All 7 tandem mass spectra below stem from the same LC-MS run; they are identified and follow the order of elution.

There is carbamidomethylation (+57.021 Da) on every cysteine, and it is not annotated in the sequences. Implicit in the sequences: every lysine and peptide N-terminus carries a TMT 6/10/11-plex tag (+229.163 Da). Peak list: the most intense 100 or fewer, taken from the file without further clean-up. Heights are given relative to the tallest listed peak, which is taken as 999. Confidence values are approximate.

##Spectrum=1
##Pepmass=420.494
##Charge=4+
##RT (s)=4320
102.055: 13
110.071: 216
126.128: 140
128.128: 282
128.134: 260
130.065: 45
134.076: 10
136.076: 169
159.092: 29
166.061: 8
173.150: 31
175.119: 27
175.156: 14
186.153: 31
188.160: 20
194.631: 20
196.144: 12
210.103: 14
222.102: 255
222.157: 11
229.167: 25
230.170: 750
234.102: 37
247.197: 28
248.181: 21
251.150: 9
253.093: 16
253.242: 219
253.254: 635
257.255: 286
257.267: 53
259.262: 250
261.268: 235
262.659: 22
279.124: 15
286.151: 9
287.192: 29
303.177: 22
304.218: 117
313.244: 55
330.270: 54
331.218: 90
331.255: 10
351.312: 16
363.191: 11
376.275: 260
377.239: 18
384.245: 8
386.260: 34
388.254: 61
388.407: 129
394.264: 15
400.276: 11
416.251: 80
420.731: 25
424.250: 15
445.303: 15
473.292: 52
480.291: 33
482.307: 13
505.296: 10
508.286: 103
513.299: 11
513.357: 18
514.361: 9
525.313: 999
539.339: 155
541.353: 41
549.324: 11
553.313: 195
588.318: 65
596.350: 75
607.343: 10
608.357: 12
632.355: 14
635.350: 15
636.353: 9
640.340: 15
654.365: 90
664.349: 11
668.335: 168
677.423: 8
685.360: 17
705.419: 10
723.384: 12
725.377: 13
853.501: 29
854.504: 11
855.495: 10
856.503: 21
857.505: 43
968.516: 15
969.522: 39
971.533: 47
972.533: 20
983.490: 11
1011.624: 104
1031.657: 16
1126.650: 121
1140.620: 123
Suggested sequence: WHDKDYK, 0.99
Mods: only the fixed ones
Backbone bonds with an ion: 6 of 6
Source protein: Small ribosomal subunit protein uS12 (MGAL_10B005683, A0A8B6DVT2)
Taxon: Mytilus galloprovincialis
Measured neutral mass: 1677.947 Da
Marked peaks:
m/z 376.275: y1+
m/z 539.339: y2+
m/z 654.365: y3+
m/z 1011.624: y4+
m/z 1126.650: y5+
m/z 632.355: y6++
m/z 416.251: b1+
m/z 553.313: b2+
m/z 668.335: b3+
m/z 513.299: b4++
m/z 1140.620: b5+
m/z 636.353: y3-H2O+
m/z 388.254: a1+
m/z 525.313: a2+
m/z 640.340: a3+
m/z 588.318: int(DKD)
m/z 725.377: int(HDKD)
m/z 110.071: Imm-H
m/z 136.076: Imm-Y
m/z 159.092: Imm-W
m/z 230.170: whole tag
m/z 126.128: reporter ion
m/z 128.128: reporter ion
m/z 128.134: reporter ion

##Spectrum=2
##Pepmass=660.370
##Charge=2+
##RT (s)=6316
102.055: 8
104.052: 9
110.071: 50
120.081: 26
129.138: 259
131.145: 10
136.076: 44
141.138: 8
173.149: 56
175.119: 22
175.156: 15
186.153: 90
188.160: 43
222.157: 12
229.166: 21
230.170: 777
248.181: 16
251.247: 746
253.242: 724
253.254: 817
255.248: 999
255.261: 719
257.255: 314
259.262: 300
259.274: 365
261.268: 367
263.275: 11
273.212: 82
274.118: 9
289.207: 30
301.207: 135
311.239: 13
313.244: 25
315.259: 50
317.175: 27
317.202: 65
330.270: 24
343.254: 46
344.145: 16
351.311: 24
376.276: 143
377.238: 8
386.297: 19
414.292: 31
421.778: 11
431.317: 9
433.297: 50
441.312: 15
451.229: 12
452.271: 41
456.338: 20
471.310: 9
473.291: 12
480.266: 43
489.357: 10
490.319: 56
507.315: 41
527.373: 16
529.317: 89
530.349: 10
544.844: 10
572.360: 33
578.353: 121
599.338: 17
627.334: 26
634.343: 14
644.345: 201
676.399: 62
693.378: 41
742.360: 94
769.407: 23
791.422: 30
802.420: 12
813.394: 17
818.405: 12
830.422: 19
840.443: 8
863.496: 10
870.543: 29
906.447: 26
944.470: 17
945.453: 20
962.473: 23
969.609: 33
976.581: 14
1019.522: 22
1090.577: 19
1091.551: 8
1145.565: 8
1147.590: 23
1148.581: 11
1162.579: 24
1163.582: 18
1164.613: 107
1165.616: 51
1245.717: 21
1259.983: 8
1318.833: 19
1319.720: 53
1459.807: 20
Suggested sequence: ALDDWNK, 0.90
Mods: only the fixed ones
Backbone bonds with an ion: 6 of 6
Source protein: Tetraspanin (MGAL_10B080476, A0A8B6HS44)
Taxon: Mytilus galloprovincialis
Measured neutral mass: 1318.725 Da
Marked peaks:
m/z 376.276: y1+
m/z 490.319: y2+
m/z 676.399: y3+
m/z 791.422: y4+
m/z 906.447: y5+
m/z 301.207: b1+
m/z 414.292: b2+
m/z 529.317: b3+
m/z 644.345: b4+
m/z 830.422: b5+
m/z 944.470: b6+
m/z 473.291: y2-NH3+
m/z 273.212: a1+
m/z 386.297: a2+
m/z 230.170: whole tag
m/z 129.138: reporter ion
m/z 131.145: reporter ion

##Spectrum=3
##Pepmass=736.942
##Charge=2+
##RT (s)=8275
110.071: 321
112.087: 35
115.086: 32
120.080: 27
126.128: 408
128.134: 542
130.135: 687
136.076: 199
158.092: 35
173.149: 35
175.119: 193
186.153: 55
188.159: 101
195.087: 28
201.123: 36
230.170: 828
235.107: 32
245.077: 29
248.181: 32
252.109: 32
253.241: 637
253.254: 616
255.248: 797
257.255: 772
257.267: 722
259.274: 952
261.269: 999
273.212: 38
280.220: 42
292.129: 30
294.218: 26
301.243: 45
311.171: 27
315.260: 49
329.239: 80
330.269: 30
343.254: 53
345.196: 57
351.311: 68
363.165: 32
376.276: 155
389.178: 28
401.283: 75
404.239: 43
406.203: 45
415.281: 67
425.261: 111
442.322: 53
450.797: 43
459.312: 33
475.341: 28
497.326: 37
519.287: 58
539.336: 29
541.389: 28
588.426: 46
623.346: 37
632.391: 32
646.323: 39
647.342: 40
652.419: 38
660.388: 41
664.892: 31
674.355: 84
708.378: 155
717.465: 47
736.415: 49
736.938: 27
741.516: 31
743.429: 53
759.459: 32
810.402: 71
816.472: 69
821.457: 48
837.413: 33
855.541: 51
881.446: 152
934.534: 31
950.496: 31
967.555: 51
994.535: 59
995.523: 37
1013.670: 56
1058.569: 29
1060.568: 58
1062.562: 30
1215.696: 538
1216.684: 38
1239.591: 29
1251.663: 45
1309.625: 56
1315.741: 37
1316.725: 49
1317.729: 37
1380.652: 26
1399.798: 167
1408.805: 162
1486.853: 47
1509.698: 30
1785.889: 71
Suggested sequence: LYSDILYK, 0.90
Mods: only the fixed ones
Backbone bonds with an ion: 6 of 7
Source protein: Dipeptidyl peptidase 1 (MGAL_10B025597, A0A8B6HD04)
Taxon: Mytilus galloprovincialis
Measured neutral mass: 1471.869 Da
Marked peaks:
m/z 376.276: y1+
m/z 539.336: y2+
m/z 652.419: y3+
m/z 967.555: y6+
m/z 343.254: b1+
m/z 708.378: b4+
m/z 821.457: b5+
m/z 934.534: b6+
m/z 315.260: a1+
m/z 736.938: parent++
m/z 136.076: Imm-Y
m/z 230.170: whole tag
m/z 126.128: reporter ion
m/z 128.134: reporter ion
m/z 130.135: reporter ion
Probable second peptide in the scan: KLEAAEDIAYQLSGSR/3 at m/z 737.08, with y1+ 175.119, y4+ 406.203, y5+ 519.287, y6+ 647.342, y7+ 810.402, y8+ 881.446, b7+ 1215.696, y12+ 1309.625

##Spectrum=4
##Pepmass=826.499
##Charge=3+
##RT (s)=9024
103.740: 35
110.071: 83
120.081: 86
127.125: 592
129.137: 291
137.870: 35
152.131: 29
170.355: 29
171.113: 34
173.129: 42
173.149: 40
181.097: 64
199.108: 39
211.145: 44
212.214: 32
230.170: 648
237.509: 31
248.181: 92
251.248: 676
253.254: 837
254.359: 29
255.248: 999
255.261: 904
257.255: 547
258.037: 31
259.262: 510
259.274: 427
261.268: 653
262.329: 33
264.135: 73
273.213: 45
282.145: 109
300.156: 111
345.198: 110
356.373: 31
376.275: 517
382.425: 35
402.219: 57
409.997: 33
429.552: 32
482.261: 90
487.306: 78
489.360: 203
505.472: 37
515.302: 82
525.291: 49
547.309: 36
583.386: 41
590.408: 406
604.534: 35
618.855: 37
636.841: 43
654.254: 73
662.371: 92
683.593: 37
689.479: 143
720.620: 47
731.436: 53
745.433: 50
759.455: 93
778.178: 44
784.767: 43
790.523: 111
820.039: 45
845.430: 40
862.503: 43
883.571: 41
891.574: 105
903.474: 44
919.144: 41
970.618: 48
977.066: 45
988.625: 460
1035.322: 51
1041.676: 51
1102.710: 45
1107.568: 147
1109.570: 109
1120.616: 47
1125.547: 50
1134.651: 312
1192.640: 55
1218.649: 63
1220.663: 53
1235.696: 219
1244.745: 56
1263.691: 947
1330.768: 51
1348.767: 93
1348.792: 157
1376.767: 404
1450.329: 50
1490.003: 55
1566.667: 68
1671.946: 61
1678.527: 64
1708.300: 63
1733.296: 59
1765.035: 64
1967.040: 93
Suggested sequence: DGLFKDEIIPTTVTIK, 0.99
Mods: only the fixed ones
Backbone bonds with an ion: 13 of 15
Measured neutral mass: 2476.475 Da
Marked peaks:
m/z 376.275: y1+
m/z 489.360: y2+
m/z 590.408: y3+
m/z 689.479: y4+
m/z 790.523: y5+
m/z 891.574: y6+
m/z 988.625: y7+
m/z 345.198: b1+
m/z 402.219: b2+
m/z 515.302: b3+
m/z 662.371: b4+
m/z 1134.651: b6+
m/z 1263.691: b7+
m/z 745.433: b9++
m/z 970.618: y7-H2O+
m/z 487.306: a3+
m/z 1235.696: a7+
m/z 282.145: int(PTT-H2O)
m/z 300.156: int(PTT)
m/z 120.081: Imm-F
m/z 230.170: whole tag
m/z 127.125: reporter ion
m/z 129.137: reporter ion

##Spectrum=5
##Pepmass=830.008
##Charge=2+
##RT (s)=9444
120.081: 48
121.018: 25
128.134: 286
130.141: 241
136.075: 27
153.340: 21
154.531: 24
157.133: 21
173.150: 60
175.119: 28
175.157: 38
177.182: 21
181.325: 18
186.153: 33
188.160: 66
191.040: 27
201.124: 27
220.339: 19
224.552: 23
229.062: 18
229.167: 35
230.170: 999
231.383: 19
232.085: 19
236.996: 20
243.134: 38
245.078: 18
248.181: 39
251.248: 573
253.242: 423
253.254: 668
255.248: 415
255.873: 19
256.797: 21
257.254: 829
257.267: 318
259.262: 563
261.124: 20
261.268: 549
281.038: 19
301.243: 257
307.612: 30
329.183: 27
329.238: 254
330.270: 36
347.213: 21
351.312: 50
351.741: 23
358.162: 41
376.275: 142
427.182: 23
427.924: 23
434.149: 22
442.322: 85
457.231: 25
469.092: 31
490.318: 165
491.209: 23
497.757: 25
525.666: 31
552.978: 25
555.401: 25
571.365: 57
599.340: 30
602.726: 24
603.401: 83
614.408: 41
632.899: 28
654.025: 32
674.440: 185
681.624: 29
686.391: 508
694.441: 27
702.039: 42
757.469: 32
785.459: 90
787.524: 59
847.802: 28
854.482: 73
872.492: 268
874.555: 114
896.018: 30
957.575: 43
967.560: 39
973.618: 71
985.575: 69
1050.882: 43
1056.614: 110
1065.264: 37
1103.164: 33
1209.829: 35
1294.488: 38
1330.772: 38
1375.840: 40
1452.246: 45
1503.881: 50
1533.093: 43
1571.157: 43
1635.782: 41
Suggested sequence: VLEDVSIALNK, 0.99
Mods: only the fixed ones
Backbone bonds with an ion: 10 of 10
Source protein: Glycine hydroxymethyltransferase (MGAL_10B065489, A0A8B6D9L9)
Taxon: Mytilus galloprovincialis
Measured neutral mass: 1658.001 Da
Marked peaks:
m/z 376.275: y1+
m/z 490.318: y2+
m/z 603.401: y3+
m/z 674.440: y4+
m/z 787.524: y5+
m/z 874.555: y6+
m/z 973.618: y7+
m/z 1330.772: y10+
m/z 329.238: b1+
m/z 442.322: b2+
m/z 571.365: b3+
m/z 686.391: b4+
m/z 785.459: b5+
m/z 872.492: b6+
m/z 985.575: b7+
m/z 1056.614: b8+
m/z 854.482: b6-H2O+
m/z 967.560: b7-H2O+
m/z 301.243: a1+
m/z 757.469: a5+
m/z 957.575: a7+
m/z 358.162: int(LED)
m/z 457.231: int(LEDV)
m/z 230.170: whole tag
m/z 128.134: reporter ion
m/z 130.141: reporter ion

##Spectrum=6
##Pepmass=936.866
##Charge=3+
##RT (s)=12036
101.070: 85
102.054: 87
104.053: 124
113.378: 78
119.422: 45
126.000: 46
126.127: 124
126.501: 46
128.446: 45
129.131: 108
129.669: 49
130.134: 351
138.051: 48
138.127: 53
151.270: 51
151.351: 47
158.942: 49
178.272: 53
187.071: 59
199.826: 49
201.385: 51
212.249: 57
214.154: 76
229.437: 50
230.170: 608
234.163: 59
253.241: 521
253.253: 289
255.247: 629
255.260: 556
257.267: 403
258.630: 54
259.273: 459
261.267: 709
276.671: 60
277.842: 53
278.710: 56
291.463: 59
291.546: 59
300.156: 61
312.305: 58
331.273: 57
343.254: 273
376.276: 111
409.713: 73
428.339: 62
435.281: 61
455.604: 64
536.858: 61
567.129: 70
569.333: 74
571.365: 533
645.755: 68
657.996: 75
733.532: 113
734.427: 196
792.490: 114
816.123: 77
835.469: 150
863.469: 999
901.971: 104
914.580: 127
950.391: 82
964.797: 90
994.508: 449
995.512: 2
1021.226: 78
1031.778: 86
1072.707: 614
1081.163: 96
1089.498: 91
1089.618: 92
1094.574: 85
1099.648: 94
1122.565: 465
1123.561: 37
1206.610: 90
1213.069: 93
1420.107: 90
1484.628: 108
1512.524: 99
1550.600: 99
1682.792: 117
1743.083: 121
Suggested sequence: LIDYEMQLLDAAMPELKK, 0.99
Mods: only the fixed ones
Backbone bonds with an ion: 9 of 17
Source protein: Malate dehydrogenase (MGAL_10B042068, A0A8B6C2Y2)
Taxon: Mytilus galloprovincialis
Measured neutral mass: 2807.576 Da
Marked peaks:
m/z 376.276: y1+
m/z 733.532: y2+
m/z 1072.707: y5+
m/z 536.858: y5++
m/z 343.254: b1+
m/z 571.365: b3+
m/z 734.427: b4+
m/z 863.469: b5+
m/z 994.508: b6+
m/z 1122.565: b7+
m/z 428.339: a2+
m/z 835.469: a5+
m/z 1094.574: a7+
m/z 300.156: int(LDA)
m/z 101.070: Imm-Q
m/z 102.054: Imm-E
m/z 104.053: Imm-M
m/z 230.170: whole tag
m/z 126.127: reporter ion
m/z 129.131: reporter ion
m/z 130.134: reporter ion
m/z 995.512: b6+ M+1
m/z 1123.561: b7+ M+1

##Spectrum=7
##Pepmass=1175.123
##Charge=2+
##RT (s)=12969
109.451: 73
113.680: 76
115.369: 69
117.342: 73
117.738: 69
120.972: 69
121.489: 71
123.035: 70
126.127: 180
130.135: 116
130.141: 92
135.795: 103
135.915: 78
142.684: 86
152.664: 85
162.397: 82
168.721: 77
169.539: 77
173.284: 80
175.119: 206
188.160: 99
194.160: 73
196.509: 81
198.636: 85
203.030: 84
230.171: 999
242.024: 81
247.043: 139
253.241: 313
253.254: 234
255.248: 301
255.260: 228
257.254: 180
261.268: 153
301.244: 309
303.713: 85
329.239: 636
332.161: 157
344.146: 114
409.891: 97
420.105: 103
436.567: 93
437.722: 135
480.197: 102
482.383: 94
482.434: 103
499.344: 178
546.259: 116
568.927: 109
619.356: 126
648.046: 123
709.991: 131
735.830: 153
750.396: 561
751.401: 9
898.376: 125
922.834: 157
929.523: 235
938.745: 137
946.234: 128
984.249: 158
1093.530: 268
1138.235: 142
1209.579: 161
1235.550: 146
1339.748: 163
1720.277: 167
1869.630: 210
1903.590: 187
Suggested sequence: VLGPAFDLVDEVDMPFSIR, 0.90
Mods: only the fixed ones
Backbone bonds with an ion: 7 of 18
Measured neutral mass: 2348.231 Da
Marked peaks:
m/z 175.119: y1+
m/z 619.356: y5+
m/z 750.396: y6+
m/z 1093.530: y9+
m/z 329.239: b1+
m/z 499.344: b3+
m/z 929.523: b7+
m/z 301.244: a1+
m/z 332.161: int(PFS)
m/z 344.146: int(VDE)
m/z 230.171: whole tag
m/z 126.127: reporter ion
m/z 130.135: reporter ion
m/z 130.141: reporter ion
m/z 751.401: y6+ M+1

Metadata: Species of origin: Mytilus galloprovincialis. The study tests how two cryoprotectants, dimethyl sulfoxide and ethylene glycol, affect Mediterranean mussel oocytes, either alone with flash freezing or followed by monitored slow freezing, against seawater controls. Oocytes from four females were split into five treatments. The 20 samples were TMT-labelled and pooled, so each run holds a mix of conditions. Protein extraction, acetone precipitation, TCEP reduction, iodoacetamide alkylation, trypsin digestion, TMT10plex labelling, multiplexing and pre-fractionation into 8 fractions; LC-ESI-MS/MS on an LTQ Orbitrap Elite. Sample conditions: material: oocytes; multiplexed conditions: seawater control, DMSO 1.5 M, ethylene glycol 1.5 M, each cryoprotectant with flash freezing or monitored slow freezing; fraction: 5. The sample was digested using trypsin. Spectrometer: LTQ Orbitrap Elite.